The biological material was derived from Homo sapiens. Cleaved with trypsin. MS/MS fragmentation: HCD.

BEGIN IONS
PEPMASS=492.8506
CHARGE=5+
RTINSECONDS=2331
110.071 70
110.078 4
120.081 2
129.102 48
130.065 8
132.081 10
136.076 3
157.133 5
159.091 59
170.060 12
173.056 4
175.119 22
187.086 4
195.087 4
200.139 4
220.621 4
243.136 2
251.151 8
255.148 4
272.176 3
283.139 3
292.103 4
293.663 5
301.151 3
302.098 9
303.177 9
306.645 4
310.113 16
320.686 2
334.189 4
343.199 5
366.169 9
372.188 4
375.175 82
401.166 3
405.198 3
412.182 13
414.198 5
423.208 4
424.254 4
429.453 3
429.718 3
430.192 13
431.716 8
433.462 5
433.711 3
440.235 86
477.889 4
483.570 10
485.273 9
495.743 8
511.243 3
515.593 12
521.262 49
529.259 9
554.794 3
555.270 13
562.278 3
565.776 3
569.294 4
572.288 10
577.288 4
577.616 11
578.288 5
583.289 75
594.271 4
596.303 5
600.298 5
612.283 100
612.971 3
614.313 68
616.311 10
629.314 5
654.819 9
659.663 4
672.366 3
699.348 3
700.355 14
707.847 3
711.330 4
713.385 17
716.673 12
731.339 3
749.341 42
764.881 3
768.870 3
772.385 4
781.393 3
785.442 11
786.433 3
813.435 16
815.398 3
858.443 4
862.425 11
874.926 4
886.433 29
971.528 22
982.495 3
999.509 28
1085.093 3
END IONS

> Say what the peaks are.
y1+ +R at 175.119, y2+ +Q at 303.177, y3+ +H at 440.235, y3++ at 220.621, y5+ +GD at 612.283, y5++ at 306.645, y6+ +H at 749.341, y6++ at 375.175, y7+ +L at 862.425, y7++ at 431.716, y9++ +GA at 495.743, y13+++ at 483.570, y14++ +L at 781.393, y14+++ at 521.262, y15+++ +W at 583.289, y16+++ +V at 616.311, y19+++ +GDE at 716.673, b5+ at 485.273, b5++ at 243.136, b6+ +E at 614.313, b7+ +V at 713.385, y3-NH3+ at 423.208, y5-H2O+ at 594.271, y6-H2O+ at 731.339, y6-H2O++ at 366.169, y14-H2O++ at 772.385, b6-H2O+ at 596.303, a2+ at 157.133, int. GD at 173.056, int. HG at 195.087, int. AK at 200.139, int. LH at 251.151, int. KGD at 301.151, int. GDE at 302.098, int. HGD at 310.113, int. AKGD at 372.188, int. GDEV at 401.166, int. KGDE at 430.192, imm. H at 110.071, imm. W at 159.091

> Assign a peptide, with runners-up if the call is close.
LAKGDEVWLRMGNGALHGDHQR
Certainty: 99%

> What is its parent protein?
Complement C1q tumor necrosis factor-related protein 3 (C1QTNF3, Q9BXJ4), residues 212 to 233.

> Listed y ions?
y1, y2, y3, y5, y6, y7, y9, y13, y14, y15, y16 and y19.